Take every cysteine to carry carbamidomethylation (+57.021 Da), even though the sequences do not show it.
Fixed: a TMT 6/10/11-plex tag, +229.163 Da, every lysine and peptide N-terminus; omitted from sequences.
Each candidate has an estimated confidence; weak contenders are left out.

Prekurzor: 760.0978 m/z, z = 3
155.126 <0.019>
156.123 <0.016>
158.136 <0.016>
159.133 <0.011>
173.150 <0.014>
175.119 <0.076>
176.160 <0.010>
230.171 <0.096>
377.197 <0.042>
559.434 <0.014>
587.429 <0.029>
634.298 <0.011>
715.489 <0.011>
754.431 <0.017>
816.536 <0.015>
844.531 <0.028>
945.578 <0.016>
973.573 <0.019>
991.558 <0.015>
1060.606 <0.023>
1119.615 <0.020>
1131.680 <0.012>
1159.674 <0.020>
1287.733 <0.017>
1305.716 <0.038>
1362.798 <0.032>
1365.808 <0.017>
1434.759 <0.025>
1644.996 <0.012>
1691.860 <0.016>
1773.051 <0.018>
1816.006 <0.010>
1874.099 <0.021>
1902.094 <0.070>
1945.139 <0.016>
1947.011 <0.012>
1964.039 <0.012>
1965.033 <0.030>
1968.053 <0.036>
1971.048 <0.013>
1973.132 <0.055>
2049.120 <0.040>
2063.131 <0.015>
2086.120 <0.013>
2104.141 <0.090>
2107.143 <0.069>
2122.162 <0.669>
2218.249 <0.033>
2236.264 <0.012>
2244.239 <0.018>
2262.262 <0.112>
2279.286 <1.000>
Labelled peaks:
m/z 230.171: intact tag
m/z 175.119: y1
m/z 1902.094: b10
m/z 1973.132: b11
m/z 377.197: y3
m/z 1305.716: y9
m/z 587.429: b1
m/z 844.531: b3
m/z 1434.759: y10
m/z 1060.606: b5
m/z 1874.099: a10
m/z 1159.674: b6
m/z 1119.615: y7
m/z 973.573: b4
m/z 1773.051: b9
m/z 1287.733: b7
m/z 754.431: precursor-17^3
m/z 945.578: a4
m/z 1691.860: y12
m/z 1945.139: a11
m/z 991.558: y6
m/z 816.536: a3
m/z 559.434: a1
m/z 1131.680: a6
m/z 1644.996: b8
m/z 715.489: b2
m/z 634.298: y5
Best hit: KQEESVQKQEAMR
Match confidence: very high
Could also be: none in contention
Mods: only the fixed ones | Molecular formula: C88[13C]12H171N24[15N]3O30S | Precursor mass error: -0.2 ppm | Share of listed intensity explained: 24% | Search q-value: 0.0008 | Stretches of unproven order: none

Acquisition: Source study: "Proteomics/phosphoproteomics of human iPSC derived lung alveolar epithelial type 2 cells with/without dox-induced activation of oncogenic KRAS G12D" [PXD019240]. The biological source of the sample is Homo sapiens. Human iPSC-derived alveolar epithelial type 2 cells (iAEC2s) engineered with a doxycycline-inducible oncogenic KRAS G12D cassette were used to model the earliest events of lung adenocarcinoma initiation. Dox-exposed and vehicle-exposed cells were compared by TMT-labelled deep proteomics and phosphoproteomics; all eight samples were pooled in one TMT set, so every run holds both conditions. Recorded for this sample: strain: iPSC line with NKX2-1 GFP and SFTPC tdTomato reporters; material: iPSC-derived alveolar epithelial type 2 cells; genotype: doxycycline-inducible KRAS G12D in AAVS1; extract: whole proteome; tmt mix: doxycycline vs vehicle. Cleaved with trypsin. The data come from Q Exactive HF-X. These are deconvoluted peaks, so an ion of higher charge, the precursor included, can appear at its 1+ m/z.